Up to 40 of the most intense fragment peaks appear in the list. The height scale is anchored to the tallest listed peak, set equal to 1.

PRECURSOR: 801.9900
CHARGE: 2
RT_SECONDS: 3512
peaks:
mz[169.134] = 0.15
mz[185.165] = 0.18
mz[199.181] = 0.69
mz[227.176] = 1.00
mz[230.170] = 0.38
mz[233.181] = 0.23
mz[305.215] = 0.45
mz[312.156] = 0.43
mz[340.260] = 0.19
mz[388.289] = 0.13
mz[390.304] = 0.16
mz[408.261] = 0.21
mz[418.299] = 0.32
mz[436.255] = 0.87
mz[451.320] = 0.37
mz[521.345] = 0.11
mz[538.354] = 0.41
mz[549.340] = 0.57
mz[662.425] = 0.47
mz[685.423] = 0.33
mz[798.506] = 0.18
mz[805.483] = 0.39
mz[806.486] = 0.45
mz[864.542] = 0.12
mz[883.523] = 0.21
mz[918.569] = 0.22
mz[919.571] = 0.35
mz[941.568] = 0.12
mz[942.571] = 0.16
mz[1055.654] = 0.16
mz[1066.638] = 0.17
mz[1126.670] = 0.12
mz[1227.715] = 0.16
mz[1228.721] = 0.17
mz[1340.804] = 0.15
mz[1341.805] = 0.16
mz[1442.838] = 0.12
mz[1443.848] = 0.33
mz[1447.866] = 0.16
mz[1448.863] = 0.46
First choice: [TMTpro]-MILE[Methyl]LFSK[TMTpro] (confidence 90%)
Elemental formula: C63[13C]14H129N11[15N]4O18S
Theoretical neutral mass: 1601.9712 Da
Matched intensity: 39%
Cleavages seen: 7 of 7
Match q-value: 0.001
From protein: Glutathione S-transferase omega-1 (GSTO1, P78417)
Location: 115-122
Measured neutral mass: 1601.965 Da
Peak identities:
- b(1), 436.26
- b(2), 549.34
- b(3), 662.43
- cleaved tag, 305.22
- y(2), 538.35
- b(4), 805.48
- y(1), 451.32
- y(3), 685.42
- b(5), 918.57
- a(1), 408.26
- y(4), 798.51
- y(5), 941.57
- a(2), 521.35

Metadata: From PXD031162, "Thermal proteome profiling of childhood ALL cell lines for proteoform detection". The origin of the sample is Homo sapiens. Recorded for this sample: material: cells; health: childhood B cell precursor acute lymphoblastic leukemia; extract: soluble protein after heat treatment; fraction: 56. The protease used was trypsin. Instrument and fragmentation method: Q Exactive HF, HCD.